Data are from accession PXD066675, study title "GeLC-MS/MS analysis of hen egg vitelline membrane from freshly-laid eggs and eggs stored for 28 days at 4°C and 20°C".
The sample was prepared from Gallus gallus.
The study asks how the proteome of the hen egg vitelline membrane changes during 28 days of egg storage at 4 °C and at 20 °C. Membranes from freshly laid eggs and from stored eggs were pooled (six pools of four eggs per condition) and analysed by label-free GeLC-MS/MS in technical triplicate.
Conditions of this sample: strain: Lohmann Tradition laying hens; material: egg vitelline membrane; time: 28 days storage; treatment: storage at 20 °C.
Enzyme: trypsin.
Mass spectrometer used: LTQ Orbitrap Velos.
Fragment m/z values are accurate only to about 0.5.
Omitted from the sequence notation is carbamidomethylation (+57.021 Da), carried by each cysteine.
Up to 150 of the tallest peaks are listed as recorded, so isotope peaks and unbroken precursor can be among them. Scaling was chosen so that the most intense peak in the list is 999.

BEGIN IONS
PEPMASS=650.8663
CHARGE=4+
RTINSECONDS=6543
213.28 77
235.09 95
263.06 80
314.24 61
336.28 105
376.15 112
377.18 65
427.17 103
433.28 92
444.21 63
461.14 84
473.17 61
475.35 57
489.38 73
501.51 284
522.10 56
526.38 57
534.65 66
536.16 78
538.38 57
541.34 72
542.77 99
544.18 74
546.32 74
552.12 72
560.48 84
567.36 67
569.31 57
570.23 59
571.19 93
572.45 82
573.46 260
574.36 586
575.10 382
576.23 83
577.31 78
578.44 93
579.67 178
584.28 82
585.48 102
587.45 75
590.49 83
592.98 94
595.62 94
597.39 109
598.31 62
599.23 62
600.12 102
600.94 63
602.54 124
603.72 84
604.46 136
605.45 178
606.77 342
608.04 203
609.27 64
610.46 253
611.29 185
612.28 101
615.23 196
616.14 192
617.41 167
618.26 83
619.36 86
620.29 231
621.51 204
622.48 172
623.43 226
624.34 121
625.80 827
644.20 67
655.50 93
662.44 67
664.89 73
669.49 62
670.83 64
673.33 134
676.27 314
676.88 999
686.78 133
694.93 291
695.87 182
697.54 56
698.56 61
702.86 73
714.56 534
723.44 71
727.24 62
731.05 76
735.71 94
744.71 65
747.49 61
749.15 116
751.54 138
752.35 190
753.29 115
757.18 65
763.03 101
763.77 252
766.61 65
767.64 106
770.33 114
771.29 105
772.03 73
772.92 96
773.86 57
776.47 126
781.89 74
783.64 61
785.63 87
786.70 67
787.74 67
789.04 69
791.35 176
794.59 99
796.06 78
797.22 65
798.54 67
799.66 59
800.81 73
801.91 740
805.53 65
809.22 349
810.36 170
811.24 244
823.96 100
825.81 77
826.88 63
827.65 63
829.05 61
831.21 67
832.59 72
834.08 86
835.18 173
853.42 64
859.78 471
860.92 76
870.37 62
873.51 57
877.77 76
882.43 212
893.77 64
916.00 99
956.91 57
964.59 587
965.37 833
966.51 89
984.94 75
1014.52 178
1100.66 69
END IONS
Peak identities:
444.21  y(3) +IRR
694.93  y(11)++
751.54  y(12)++ +L
809.22  y(13)++ +D
859.78  y(14)++ +T
916.00  y(15)++ +L
964.59  y(16)++ +P
676.88  y(17)+++ +V
714.56  y(18)+++ +I
801.91  y(20)+++ +DF
461.14  b(4)
574.36  b(5) +I
673.33  b(6) +V
770.33  b(7) +P
606.77  b(11)++
965.37  b(17)++
Leading candidate: TPDFIVPLTDLKIPSYEINIRR
Conf.: 99%
Modified residues: none | Elemental formula: C120H194N30O34 | Backbone bonds with an ion: 11 of 21 | Species: Gallus gallus | Stretches of unproven order: T1-P2, D3-F4, K12-E17, I18-N19, I20-R22